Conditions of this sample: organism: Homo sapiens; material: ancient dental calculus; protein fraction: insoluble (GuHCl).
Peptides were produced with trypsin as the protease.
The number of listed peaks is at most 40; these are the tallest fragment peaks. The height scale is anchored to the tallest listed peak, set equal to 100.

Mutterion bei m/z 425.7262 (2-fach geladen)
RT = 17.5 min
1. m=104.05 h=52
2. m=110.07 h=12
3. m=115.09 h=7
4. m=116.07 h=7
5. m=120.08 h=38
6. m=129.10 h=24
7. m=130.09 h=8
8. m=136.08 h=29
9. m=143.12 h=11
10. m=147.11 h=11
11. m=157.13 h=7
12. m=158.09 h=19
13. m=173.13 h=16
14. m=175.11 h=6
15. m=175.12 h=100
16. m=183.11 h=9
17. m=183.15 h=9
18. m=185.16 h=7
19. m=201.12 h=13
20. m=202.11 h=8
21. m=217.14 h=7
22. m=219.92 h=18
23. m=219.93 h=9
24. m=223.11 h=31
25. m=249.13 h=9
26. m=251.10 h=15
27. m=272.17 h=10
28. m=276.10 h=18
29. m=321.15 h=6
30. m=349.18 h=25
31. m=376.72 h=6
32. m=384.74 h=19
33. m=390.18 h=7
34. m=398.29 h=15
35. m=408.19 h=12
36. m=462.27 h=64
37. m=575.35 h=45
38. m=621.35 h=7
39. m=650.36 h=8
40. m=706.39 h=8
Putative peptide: SGMLLSSR
Probability: 99%
PTMs: none; Theoretical neutral mass: 849.4378 Da; Mass error: +0.0 ppm; Bonds covered: 5 of 7
Assigned peaks:
m/z 104.05: Imm-M
m/z 158.09: y1-17
m/z 173.13: internal-LS-28
m/z 175.12: y1
m/z 183.11: internal-LS-18
m/z 201.12: internal-LS
m/z 276.10: b3
m/z 349.18: y3
m/z 462.27: y4
m/z 575.35: y5
m/z 706.39: y6